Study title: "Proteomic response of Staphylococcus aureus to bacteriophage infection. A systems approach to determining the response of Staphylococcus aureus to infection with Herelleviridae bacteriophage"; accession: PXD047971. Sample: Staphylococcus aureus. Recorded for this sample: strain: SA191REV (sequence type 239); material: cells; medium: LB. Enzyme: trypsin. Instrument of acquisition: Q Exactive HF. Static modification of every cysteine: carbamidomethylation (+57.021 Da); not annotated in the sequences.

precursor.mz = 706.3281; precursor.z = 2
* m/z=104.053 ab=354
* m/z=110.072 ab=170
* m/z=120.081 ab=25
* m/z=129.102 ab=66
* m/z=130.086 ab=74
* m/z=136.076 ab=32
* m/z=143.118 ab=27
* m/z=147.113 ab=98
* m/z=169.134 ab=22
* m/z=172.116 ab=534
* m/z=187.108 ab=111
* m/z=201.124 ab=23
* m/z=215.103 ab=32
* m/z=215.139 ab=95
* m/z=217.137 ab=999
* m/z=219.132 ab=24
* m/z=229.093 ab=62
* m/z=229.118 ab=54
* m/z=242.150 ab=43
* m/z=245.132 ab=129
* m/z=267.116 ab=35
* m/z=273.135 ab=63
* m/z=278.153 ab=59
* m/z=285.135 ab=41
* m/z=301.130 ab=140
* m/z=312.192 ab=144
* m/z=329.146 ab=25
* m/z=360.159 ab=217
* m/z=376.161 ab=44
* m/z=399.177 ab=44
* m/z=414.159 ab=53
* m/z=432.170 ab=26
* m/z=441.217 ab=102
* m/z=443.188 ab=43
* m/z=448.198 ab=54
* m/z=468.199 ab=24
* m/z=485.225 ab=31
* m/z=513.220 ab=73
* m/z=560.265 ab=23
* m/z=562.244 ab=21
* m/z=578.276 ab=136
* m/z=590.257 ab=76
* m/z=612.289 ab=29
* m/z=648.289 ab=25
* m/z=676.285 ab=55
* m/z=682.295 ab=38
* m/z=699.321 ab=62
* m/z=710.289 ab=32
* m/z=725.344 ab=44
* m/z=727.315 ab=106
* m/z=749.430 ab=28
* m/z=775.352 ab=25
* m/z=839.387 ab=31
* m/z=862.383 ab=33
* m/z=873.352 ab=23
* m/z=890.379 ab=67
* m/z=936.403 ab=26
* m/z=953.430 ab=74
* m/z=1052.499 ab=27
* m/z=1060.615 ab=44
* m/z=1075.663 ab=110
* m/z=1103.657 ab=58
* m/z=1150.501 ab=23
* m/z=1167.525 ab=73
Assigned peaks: imm(M) at 104.053, imm(H) at 110.072, imm(F) at 120.081, y_1-H2O at 129.102, y_1-NH3 at 130.086, imm(Y) at 136.076, y_1 at 147.113, internal DV-CO at 187.108, internal ID-CO at 201.124, internal DV at 215.103, a_2 at 217.137, internal NN at 229.093, internal ID at 229.118, b_2 at 245.132, internal HY-CO at 273.135, y_2 at 278.153, internal FH at 285.135, internal HY at 301.130, internal DVN at 329.146, b_3 at 360.159, internal NNF at 376.161, internal NFH at 399.177, internal HYM at 432.170, y_3 at 441.217, internal DVNN at 443.188, internal FHY at 448.198, internal NNFH at 513.220, y_4-H2O at 560.265, internal NFHY at 562.244, y_4 at 578.276, y_5 at 725.344, y_6 at 839.387, y_7-NH3 at 936.403, y_7 at 953.430, y_8 at 1052.499, y_9-NH3 at 1150.501, y_9 at 1167.525
Leading candidate: MIDVNNFHYMK
Assignment confidence: confident
Could also be: none found
Share of listed intensity explained: 66%
Bond coverage: 9 of 10
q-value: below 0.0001
Measured neutral mass: 1410.642 Da
Order taken from the database: M1-I2